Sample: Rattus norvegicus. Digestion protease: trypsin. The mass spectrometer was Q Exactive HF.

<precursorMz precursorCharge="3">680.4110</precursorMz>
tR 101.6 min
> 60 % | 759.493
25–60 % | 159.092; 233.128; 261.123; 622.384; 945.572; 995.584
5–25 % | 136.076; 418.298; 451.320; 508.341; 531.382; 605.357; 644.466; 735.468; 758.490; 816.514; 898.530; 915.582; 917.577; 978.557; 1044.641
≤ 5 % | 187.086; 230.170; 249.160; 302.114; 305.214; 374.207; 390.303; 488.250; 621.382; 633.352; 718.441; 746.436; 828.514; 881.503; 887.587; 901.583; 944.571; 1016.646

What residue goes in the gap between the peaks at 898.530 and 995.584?
Gap of 97.054 observed, consistent with residue mass 97.053 for proline (P).

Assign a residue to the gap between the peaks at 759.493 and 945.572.
Gap 186.079: tryptophan (W), residue mass 186.079.

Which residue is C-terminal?
That is lysine (K).

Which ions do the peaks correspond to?
* 451.320 = y1
* 508.341 = y2
* 622.384 = y3
* 735.468 = y4
* 898.530 = y5
* 995.584 = y6
* 418.298 = b1
* 531.382 = b2
* 644.466 = b3
* 759.493 = b4
* 945.572 = b5
* 1044.641 = b6
* 605.357 = y3-NH3
* 718.441 = y4-NH3
* 881.503 = y5-NH3
* 978.557 = y6-NH3
* 390.303 = a1
* 917.577 = a5
* 1016.646 = a6
* 233.128 = int(PY-CO)
* 261.123 = int(PY)
* 302.114 = int(DW)
* 374.207 = int(PYI)
* 488.250 = int(PYIN)
* 136.076 = imm. Y
* 159.092 = imm. W
* 305.214 = whole tag

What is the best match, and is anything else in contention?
{"[TMTpro]-LILDWVPYINGK[TMTpro]": 0.99}